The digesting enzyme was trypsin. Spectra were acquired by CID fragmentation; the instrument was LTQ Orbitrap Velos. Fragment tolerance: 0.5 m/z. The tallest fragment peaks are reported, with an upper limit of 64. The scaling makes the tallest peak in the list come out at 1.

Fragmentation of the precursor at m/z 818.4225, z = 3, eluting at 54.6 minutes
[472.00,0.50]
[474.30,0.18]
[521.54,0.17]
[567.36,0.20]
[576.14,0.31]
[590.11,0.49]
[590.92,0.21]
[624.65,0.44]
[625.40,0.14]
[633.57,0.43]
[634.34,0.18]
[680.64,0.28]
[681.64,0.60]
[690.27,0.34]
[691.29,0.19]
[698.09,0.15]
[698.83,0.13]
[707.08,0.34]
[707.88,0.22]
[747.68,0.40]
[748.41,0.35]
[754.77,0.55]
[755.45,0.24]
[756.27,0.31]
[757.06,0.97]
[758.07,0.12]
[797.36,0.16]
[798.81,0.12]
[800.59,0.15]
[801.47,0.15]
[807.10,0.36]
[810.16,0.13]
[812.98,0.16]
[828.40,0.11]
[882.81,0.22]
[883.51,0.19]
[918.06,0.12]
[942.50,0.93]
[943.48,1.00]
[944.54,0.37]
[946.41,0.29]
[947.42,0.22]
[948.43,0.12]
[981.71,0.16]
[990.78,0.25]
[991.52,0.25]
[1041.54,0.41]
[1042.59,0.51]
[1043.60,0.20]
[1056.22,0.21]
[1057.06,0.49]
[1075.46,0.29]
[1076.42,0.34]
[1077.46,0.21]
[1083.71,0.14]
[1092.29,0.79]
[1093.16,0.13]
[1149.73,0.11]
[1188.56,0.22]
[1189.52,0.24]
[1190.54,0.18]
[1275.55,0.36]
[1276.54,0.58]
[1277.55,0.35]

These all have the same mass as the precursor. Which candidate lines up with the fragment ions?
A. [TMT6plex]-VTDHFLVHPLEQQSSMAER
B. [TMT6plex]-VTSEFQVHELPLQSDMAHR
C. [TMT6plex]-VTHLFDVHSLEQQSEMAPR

C fits best.

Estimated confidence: 0.99
Fragment annotation:
- b6, 942.50
- b11++, 754.77
- b6++ or y12+++, 472.00
- b8++, 590.11
- b9++, 633.57
- b7, 1041.54
- y11, 1275.55
- y12++, 707.08
- y6, 690.27
- y13++, 756.27
- y8, 946.41
- y9, 1075.46
- b15++, 990.78
- y8 iso1, 947.42
- y10, 1188.56
- b13++, 882.81
- b16++, 1056.22
- b3, 567.36
- y6 iso1, 691.29
- y4, 474.30
- b7++, 521.54